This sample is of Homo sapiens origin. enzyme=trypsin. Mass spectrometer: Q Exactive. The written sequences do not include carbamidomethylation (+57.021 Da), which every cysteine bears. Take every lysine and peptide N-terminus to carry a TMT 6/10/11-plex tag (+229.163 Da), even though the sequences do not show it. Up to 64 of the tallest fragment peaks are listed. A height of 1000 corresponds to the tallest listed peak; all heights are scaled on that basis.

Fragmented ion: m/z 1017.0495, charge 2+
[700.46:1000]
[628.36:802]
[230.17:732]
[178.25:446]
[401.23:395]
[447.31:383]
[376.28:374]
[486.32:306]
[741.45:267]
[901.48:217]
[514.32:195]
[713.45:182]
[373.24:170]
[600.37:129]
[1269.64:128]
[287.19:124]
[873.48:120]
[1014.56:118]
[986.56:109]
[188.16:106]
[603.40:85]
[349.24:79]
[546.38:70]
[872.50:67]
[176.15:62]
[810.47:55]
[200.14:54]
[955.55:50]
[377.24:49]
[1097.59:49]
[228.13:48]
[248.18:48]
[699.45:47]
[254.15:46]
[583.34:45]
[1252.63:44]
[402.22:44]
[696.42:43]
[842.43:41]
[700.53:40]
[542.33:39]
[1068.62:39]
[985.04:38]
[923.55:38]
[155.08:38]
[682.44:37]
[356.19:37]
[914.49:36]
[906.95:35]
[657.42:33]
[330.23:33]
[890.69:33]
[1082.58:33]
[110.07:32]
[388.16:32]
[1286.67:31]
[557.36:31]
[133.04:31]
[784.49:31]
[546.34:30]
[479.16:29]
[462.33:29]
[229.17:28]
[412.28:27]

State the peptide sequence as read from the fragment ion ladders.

In neutral form, the 2+ precursor at m/z 1017.0495 has a mass of 2032.084 Da.

In the y series, reading runs from the C-terminus and begins at water plus a proton (19.018):
y1 376.28: +357.26 = K(+229.16)
y2 447.31: +71.03 = A
y3 546.38: +99.07 = V
y4 603.40: +57.02 = G
y5 700.46: +97.06 = P
y7 872.50: +172.04 = a gap that may be D + G (this step gives no order)
From the last y ion to the whole peptide (MH+): 1160.59 = a gap, not read here

Start at 1.007 (a proton) and follow the b series from the N-terminus:
b1 287.19: +286.18 = G with the terminal +229.16
b2 401.23: +114.04 = N
b3 514.32: +113.09 = L/I
b4 628.36: +114.04 = N
b5 741.45: +113.09 = L/I
b6 901.48: +160.03 = C(+57.02)
b7 1014.56: +113.08 = L/I

b 1014.56 plus y 872.50 differs from the neutral mass plus two protons by 147.04 = M(+15.99)

The steps fix GNLNLCLM[Oxidation]{172.04}PGVAK, where a mass stands for residues that they leave open. L is written for L/I.

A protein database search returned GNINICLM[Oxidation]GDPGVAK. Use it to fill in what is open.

GD weighs 172.048, for the gap of 172.04.
Whole peptide: calculated 2032.085 Da, measured 2032.084.

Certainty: 0.99
Ions assigned: y1 (376.28), y2 (447.31), y3 (546.38), y4 (603.40), y5 (700.46), y7 (872.50), b1 (287.19), b2 (401.23), b3 (514.32), b4 (628.36), b5 (741.45), b6 (901.48), b7 (1014.56), y8-CH4SO (955.55), y9-CH4SO (1068.62), b10-CH4SO (1269.64), a2 (373.24), a3 (486.32), a4 (600.37), a5 (713.45), a6 (873.48), a7 (986.56), internal NI-CO (200.14), internal NI (228.13), internal PGV (254.15), internal NIC (388.16), cleaved tag (230.17)